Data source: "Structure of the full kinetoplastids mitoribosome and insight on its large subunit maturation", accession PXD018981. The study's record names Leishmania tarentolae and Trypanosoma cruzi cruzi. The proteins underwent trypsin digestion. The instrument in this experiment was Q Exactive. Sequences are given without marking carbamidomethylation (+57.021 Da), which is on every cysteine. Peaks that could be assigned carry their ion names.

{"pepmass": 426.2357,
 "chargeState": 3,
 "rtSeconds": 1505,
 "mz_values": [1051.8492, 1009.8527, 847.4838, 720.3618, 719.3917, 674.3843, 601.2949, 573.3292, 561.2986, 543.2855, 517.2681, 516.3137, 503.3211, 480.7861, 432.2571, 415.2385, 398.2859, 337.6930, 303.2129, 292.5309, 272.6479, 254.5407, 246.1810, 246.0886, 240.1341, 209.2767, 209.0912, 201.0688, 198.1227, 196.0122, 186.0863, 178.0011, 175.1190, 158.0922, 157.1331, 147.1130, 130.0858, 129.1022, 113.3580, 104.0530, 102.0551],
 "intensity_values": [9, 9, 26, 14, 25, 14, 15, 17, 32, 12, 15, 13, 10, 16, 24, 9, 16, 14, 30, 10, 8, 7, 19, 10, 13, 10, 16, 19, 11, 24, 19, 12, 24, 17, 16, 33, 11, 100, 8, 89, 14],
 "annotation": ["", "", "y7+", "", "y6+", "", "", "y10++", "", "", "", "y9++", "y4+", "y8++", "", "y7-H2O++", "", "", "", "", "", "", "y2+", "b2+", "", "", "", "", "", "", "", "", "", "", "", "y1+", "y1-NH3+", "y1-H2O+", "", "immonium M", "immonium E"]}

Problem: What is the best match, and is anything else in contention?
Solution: {"MNAIKSEKEVK": "99%"}
Probably mixed in: NKETGALEEKR/3 at m/z 425.56, with y1+ 175.1190, y2+ 303.2129, y3+ 432.2571, y4+ 561.2986, b6+ 601.2949, y5+ 674.3843